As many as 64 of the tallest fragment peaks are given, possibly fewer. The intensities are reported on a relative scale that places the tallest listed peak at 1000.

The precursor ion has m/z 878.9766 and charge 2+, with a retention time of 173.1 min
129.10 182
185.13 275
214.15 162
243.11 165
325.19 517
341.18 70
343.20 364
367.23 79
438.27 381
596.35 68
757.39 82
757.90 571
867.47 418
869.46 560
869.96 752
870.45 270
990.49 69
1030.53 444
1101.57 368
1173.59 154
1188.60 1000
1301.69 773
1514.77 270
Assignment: ALASILSAYGVDQHLAK
Chance of being right: 0.90
Other possibilities: none
Formula: C79H129N21O24
Monoisotopic mass: 1755.9519 Da
Intensity explained: 60%
Cleavages seen: 8 of 16
From protein: ATP-binding protein (PP_3988, Q88FU4)
Observed mass: 1755.939 Da
Order not fixed by the main ion series: A1-L2, A3-S4, G10-D12, Q13-K17
Marked peaks:
129.10 182 "y1-H2O"
185.13 275 "b2"
214.15 162 "?"
243.11 165 "?"
325.19 517 "b4-H2O"
341.18 70 "?"
343.20 364 "b4"
367.23 79 "?"
438.27 381 "b5-H2O"
596.35 68 "y5"
757.39 82 "?"
757.90 571 "?"
867.47 418 "y8"
869.46 560 "?"
869.96 752 "?"
870.45 270 "?"
990.49 69 "?"
1030.53 444 "y9"
1101.57 368 "y10"
1173.59 154 "?"
1188.60 1000 "y11"
1301.69 773 "y12"
1514.77 270 "?"

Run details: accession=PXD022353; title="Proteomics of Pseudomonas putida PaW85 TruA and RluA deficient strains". The specimen is from Pseudomonas putida KT2440. Experimental condition: strain: PaW85 (KT2440 isogenic); material: whole cells; genotype: wild type; medium: M9 glucose + casamino acids; time: mid-log phase. Proteins were proteolysed with trypsin. The experiment used LTQ Orbitrap XL as its mass spectrometer.